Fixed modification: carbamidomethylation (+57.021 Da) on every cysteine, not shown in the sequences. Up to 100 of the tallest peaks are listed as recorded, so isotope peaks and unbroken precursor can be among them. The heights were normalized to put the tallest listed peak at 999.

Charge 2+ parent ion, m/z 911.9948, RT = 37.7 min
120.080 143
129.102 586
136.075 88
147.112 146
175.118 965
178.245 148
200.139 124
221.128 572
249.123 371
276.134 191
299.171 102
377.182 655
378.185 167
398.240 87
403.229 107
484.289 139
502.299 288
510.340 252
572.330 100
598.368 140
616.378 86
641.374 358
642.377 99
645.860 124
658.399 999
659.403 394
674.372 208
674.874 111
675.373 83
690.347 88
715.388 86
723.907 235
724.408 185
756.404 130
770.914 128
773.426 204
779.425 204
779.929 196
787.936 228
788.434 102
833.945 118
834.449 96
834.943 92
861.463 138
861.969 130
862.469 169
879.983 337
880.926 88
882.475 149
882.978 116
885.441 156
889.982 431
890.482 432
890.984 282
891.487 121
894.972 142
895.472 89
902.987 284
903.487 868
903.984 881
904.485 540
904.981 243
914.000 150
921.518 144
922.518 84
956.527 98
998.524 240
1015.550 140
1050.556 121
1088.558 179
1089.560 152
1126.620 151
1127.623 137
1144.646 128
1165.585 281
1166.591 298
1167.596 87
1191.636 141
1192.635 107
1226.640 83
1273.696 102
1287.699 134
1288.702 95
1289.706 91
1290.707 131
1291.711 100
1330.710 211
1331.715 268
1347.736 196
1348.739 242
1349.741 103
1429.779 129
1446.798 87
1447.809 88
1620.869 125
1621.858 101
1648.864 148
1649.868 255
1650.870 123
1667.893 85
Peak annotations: 120.080 = Imm-F | 175.118 = y1 | 221.128 = a2 | 249.123 = b2 | 276.134 = internal-FQ | 377.182 = b3 | 378.185 = b3 iso1 | 403.229 = y3 | 484.289 = internal-VRVE | 572.330 = y9^2+ | 641.374 = y5-NH3 | 642.377 = y5-NH3 iso1 | 645.860 = y10^2+ | 658.399 = y5 | 659.403 = y5 iso1 | 674.372 = y11^2+ | 674.874 = y11^2+ iso1 | 675.373 = y11^2+ iso2 | 715.388 = y12-NH3^2+ | 723.907 = y12^2+ | 724.408 = y12^2+ iso1 | 756.404 = y6-NH3 | 773.426 = y6 | 779.425 = y13-NH3^2+ | 779.929 = y13-NH3^2+ iso1 | 787.936 = y13^2+ | 788.434 = y13^2+ iso1 | 861.463 = y14^2+ | 861.969 = y14^2+ iso1 | 862.469 = y14^2+ iso2 | 885.441 = y7-NH3 | 902.987 = parent-H2O^2+ | 903.487 = parent-NH3^2+ | 903.984 = parent-NH3^2+ iso1 | 904.485 = parent-NH3^2+ iso2 | 904.981 = parent-NH3^2+ iso3 | 921.518 = b8 | 922.518 = b8 iso1 | 998.524 = y8-NH3 | 1015.550 = y8 | 1050.556 = b9 | 1126.620 = y9-NH3 | 1127.623 = y9-NH3 iso1 | 1165.585 = b10 | 1166.591 = b10 iso1 | 1167.596 = b10 iso2 | 1273.696 = y10-NH3 | 1290.707 = y10 | 1291.711 = y10 iso1 | 1330.710 = y11-NH3 | 1331.715 = y11-NH3 iso1 | 1347.736 = y11 | 1348.739 = y11 iso1 | 1349.741 = y11 iso2 | 1429.779 = y12-NH3 | 1446.798 = y12 | 1447.809 = y12 iso1 | 1620.869 = a14 | 1648.864 = b14 | 1649.868 = b14 iso1 | 1650.870 = b14 iso2
Top hit: TFQVGFKLEDVRVER
Certainty: very strong, 99%
PTMs: none; Formula: C82H131N23O24; Calculated monoisotopic mass: 1821.9737 Da; Error: +0.7 ppm; Backbone bonds with an ion: 12 of 14; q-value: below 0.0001; Neutral mass: 1821.975 Da; Residues the ladder does not order: V11-R12, V13-E14

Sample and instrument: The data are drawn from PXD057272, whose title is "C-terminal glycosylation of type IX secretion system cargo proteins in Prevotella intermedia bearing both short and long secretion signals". Sample source (organism): Prevotella intermedia ATCC 25611 = DSM 20706. Recorded for this sample: strain: ATCC 25611; medium: brain-heart infusion and tryptic soy broth with hemin, vitamin K and cysteine; time: 24 h growth. The protein sample was treated with trypsin for digestion. Data acquired on Orbitrap Fusion Lumos.